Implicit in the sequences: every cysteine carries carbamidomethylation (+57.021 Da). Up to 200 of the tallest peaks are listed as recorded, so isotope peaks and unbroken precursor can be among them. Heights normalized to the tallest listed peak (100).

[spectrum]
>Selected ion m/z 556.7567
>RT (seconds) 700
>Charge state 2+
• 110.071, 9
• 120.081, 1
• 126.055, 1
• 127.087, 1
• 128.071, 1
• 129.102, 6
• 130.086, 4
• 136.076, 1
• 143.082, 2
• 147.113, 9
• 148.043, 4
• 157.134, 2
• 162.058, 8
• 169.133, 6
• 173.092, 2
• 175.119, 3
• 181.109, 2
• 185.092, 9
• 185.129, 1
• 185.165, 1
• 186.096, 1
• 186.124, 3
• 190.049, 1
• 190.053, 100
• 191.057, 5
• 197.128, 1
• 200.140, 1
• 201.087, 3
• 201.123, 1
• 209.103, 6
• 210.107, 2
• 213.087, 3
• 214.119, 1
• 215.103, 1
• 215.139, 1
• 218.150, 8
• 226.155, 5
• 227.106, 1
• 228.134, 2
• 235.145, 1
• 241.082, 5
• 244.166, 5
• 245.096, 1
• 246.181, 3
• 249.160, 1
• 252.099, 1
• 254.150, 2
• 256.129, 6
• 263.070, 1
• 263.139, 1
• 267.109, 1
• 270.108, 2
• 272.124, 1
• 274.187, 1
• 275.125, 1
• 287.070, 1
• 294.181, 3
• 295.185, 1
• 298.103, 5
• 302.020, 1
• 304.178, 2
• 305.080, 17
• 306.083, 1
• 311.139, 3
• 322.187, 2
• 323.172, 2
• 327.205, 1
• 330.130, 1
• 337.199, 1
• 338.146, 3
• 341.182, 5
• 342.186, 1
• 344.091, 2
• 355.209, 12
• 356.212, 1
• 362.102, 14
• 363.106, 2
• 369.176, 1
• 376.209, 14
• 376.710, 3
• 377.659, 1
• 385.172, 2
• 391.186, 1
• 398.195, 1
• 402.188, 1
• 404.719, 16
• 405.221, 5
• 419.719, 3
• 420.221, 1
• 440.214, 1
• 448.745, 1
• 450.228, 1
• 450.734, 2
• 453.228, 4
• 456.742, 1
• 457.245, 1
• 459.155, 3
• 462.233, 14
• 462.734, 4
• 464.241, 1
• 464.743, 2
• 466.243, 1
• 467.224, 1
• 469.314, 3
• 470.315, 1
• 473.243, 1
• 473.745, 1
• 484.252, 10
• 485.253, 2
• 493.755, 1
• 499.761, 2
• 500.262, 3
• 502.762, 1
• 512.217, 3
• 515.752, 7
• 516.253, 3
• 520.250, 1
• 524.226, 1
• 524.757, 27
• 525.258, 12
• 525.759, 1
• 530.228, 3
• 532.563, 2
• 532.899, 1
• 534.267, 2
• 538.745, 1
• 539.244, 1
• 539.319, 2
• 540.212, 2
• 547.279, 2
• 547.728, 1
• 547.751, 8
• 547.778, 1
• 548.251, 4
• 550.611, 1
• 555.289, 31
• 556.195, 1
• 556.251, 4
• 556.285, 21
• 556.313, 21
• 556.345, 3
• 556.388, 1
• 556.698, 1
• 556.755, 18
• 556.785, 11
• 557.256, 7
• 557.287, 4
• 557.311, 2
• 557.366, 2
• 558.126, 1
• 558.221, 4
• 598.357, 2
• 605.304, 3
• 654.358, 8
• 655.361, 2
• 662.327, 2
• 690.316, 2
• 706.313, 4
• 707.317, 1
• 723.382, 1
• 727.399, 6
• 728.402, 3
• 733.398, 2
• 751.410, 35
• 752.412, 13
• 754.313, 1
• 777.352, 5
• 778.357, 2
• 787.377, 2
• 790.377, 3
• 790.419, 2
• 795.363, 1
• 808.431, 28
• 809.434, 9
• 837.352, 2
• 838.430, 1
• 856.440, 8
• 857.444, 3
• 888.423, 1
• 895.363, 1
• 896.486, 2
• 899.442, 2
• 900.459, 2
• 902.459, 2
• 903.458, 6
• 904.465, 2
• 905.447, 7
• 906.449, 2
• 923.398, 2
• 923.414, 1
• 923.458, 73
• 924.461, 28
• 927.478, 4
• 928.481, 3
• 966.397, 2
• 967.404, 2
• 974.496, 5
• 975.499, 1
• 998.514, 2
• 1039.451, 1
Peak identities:
- y1 +K, 147.113
- y2 +A, 218.150
- y3 +H, 355.209
- y4 +E, 484.252
- y6 +VA, 654.358
- y7 +P, 751.410
- y7++, 376.209
- y8 +G, 808.431
- y8++, 404.719
- y9 +D, 923.458
- y9++, 462.233
- b1 +[Acetyl]-M[Oxidation], 190.053
- b2 +D, 305.080
- b3 +G, 362.102
- b4 +P, 459.155
- b8, 895.363
- b9 +A, 966.397
- y1-H2O, 129.102
- y1-NH3, 130.086
- y2-H2O, 200.140
- y2-NH3, 201.123
- y3-H2O, 337.199
- y4-H2O, 466.243
- y4-NH3, 467.224
- y7-H2O, 733.398
- y8-H2O, 790.419
- y9-H2O, 905.447
- y9-H2O++, 453.228
- b2-CH4SO, 241.082
- b2-H2O, 287.070
- b3-CH4SO, 298.103
- b3-H2O, 344.091
- b5-H2O, 540.212
- a1, 162.058
- p-CH4SO++, 524.757
- p-H2O++, 547.751
- p++, 556.755
- int PV-CO, 169.133
- int AE-CO, 173.092
- int HA-CO, 181.109
- int PV, 197.128
- int AE, 201.087
- int HA, 209.103
- int GPV, 254.150
- int EH, 267.109
- int DGP, 270.108
- int AEH, 338.146
- int DGPV, 369.176
- int PVAEH, 534.267
- int PVAEHA, 605.304
- immonium H, 110.071
- b1 M+1, 191.057
- int HA M+1, 210.107
- b2 M+1, 306.083
- y3 M+1, 356.212
- b3 M+1, 363.106
- y7++ M+1, 376.710
- y8++ M+1, 405.221
- y9++ M+1, 462.734
- y4 M+1, 485.253
- p-CH4SO++ M+1, 525.258
- p-CH4SO++ M+2, 525.759
- p-H2O++ M+1, 548.251
- p++ M+1, 557.256
- y6 M+1, 655.361
- y7 M+1, 752.412
- y8 M+1, 809.434
- y9-H2O M+1, 906.449
- y9 M+1, 924.461
- b9 M+1, 967.404
Candidate: [Acetyl]-M[Oxidation]DGPVAEHAK
Match confidence: almost certain
PTMs: acetylation on the N-terminus and oxidation on M1
Mass error: +1.8 ppm
Source protein: Serine dehydratase-like (SDSL, Q96GA7)
Residues the ladder does not order: V5-A6

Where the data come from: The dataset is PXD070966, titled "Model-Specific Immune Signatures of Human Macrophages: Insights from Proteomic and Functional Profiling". Organism(s): Homo sapiens. Conditions of this sample: material: PBMC-derived macrophages; treatment: IFN-gamma; dose: 10 ng/mL; time: 48 h; medium: RPMI-1640 with 5% human serum and M-CSF. The peptides result from digestion with trypsin. Measured on Orbitrap Exploris 480 (HCD).